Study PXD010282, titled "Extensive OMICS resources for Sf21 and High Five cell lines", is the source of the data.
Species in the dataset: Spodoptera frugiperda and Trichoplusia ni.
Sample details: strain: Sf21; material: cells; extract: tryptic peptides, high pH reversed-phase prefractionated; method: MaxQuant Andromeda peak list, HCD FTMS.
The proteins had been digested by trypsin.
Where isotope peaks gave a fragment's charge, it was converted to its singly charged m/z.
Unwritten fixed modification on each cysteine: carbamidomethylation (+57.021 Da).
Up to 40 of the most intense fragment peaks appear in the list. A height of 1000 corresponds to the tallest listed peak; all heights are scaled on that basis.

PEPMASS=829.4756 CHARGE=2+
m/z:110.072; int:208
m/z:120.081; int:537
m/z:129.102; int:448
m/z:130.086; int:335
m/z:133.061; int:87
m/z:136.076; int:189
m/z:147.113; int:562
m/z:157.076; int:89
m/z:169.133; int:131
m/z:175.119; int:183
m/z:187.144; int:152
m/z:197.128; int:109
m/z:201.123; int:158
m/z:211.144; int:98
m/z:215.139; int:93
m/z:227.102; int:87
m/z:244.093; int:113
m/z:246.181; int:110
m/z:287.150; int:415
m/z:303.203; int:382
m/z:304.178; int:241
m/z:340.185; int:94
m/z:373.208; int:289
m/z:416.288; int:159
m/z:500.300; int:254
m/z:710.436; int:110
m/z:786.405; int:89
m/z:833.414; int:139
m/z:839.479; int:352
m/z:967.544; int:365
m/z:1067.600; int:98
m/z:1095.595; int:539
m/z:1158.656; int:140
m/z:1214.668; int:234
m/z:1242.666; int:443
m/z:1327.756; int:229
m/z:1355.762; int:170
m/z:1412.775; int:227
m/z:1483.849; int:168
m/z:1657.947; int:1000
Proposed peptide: FRPVPLEQQFIGVK [secure]
Mods: none
Molecular formula: C79H124N20O19
Monoisotopic mass: 1656.9352 Da
Cleavages seen: 10 of 13
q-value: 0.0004
Interpreted peaks:
m/z:110.072; int:208; label:n/a
m/z:120.081; int:537; label:imm. F
m/z:129.102; int:448; label:y1-H2O
m/z:130.086; int:335; label:y1-NH3
m/z:133.061; int:87; label:n/a
m/z:136.076; int:189; label:n/a
m/z:147.113; int:562; label:y1
m/z:157.076; int:89; label:n/a
m/z:169.133; int:131; label:internal-PV-CO
m/z:175.119; int:183; label:n/a
m/z:187.144; int:152; label:n/a
m/z:197.128; int:109; label:internal-PV
m/z:201.123; int:158; label:n/a
m/z:211.144; int:98; label:internal-PL
m/z:215.139; int:93; label:n/a
m/z:227.102; int:87; label:n/a
m/z:244.093; int:113; label:n/a
m/z:246.181; int:110; label:y2
m/z:287.150; int:415; label:b2-NH3
m/z:303.203; int:382; label:y3
m/z:304.178; int:241; label:b2
m/z:340.185; int:94; label:internal-PLE
m/z:373.208; int:289; label:n/a
m/z:416.288; int:159; label:y4
m/z:500.300; int:254; label:b4
m/z:710.436; int:110; label:b6
m/z:786.405; int:89; label:n/a
m/z:833.414; int:139; label:n/a
m/z:839.479; int:352; label:b7
m/z:967.544; int:365; label:b8
m/z:1067.600; int:98; label:a9
m/z:1095.595; int:539; label:b9
m/z:1158.656; int:140; label:y10
m/z:1214.668; int:234; label:a10
m/z:1242.666; int:443; label:b10
m/z:1327.756; int:229; label:a11
m/z:1355.762; int:170; label:b11
m/z:1412.775; int:227; label:b12
m/z:1483.849; int:168; label:n/a
m/z:1657.947; int:1000; label:prec